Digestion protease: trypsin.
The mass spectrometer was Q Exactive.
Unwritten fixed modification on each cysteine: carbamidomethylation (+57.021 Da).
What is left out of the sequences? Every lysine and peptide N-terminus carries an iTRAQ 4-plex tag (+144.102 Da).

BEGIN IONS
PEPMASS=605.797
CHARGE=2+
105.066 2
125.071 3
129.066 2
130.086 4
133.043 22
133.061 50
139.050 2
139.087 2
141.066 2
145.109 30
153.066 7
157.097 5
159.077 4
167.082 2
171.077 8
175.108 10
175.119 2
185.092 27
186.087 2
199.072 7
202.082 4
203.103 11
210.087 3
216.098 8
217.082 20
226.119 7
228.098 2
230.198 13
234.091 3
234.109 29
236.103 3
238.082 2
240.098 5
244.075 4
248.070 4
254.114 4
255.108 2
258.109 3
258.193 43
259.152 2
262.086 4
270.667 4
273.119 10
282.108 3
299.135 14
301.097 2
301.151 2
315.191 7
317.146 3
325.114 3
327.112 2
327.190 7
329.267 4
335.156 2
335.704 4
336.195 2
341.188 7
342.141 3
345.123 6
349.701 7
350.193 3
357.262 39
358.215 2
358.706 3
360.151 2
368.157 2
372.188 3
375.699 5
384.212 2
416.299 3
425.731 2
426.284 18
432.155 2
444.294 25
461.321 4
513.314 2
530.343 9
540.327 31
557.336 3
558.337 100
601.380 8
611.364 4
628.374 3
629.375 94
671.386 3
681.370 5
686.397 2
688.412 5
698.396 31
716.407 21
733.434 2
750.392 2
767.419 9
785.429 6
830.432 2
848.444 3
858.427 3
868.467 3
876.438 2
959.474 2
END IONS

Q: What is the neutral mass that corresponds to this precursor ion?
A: Neutral mass: 1209.579 Da; formula: (m/z − 1.00728) × 2.

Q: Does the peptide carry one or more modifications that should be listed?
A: No.

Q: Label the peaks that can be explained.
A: y1 +N (133.061); y2 +T (234.109); y3 +T (335.156); b1 +I (258.193); b2 +V (357.262); b3 +S (444.294); b4 +N (558.337); b5 +A (629.375); b6 +S (716.407); b7 +C (876.438); y2-H2O (216.098); y2-NH3 (217.082); y3-H2O (317.146); b3-H2O (426.284); b4-H2O (540.327); b5-H2O (611.364); b6-H2O (698.396); b7-H2O (858.427); b8-H2O (959.474); a1 (230.198); a2 (329.267); a3 (416.299); a4 (530.343); a5 (601.380); a6 (688.412); a7 (848.444); AS-H2O internal (141.066); AS internal (159.077); TT-CO internal (175.108); TT-H2O internal (185.092); NA internal (186.087); SN internal (202.082); TT internal (203.103); CT-CO internal (234.091); CT-H2O internal (244.075); SC internal (248.070); SNA-H2O internal (255.108); CT internal (262.086); SNA internal (273.119); VSN internal (301.151); SNAS internal (360.151); VSNA internal (372.188); imm(C(cam)) (133.043); intact tag (145.109)

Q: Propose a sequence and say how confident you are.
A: IVSNASCTTN
How sure: almost certain, 99%

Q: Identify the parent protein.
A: Glyceraldehyde-3-phosphate dehydrogenase, testis-specific (Gapdhs, Q64467), residues 250 to 259 (other genes whose proteins hold it: 4).

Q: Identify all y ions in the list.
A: y1, y2 and y3.